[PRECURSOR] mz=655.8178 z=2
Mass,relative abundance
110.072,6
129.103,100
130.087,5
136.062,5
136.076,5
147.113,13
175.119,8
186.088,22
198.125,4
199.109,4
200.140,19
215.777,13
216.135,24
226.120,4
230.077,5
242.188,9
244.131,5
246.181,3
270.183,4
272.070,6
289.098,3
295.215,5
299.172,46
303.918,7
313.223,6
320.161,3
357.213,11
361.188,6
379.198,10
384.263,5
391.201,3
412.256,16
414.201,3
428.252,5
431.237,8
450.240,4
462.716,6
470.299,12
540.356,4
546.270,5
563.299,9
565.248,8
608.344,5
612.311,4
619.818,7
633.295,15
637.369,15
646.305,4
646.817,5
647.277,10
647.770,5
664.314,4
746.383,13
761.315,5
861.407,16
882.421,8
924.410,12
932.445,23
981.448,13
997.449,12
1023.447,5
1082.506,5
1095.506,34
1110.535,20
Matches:
1. SKYADLSDAANR: 90%
Chemical formula: C54H87N17O21
Calculated monoisotopic mass: 1309.6262 Da
Precursor error: -4.0 ppm
Backbone bonds with an ion: 9 of 11
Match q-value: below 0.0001
Measured neutral mass: 1309.621 Da
Stretches of unproven order: A9-N11
Fragment ions: 136.076 [imm(Y)]; 175.119 [y1]; 198.125 [b2-18]; 199.109 [b2-17]; 216.135 [b2]; 361.188 [b3-18]; 379.198 [b3]; 431.237 [y4]; 450.240 [b4]; 546.270 [y5]; 612.311 [y11^2]; 633.295 [y6]; 646.817 [p-18^2]; 746.383 [y7]; 861.407 [y8]; 932.445 [y9]; 1095.506 [y10]

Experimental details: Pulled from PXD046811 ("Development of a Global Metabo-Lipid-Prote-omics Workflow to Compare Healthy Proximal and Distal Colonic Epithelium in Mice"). Sampled organism(s): Mus musculus. Experimental condition: genotype: wild type; health: healthy. Enzyme used for proteolysis: trypsin. Mass spectrometer Q Exactive HF-X, fragmentation HCD.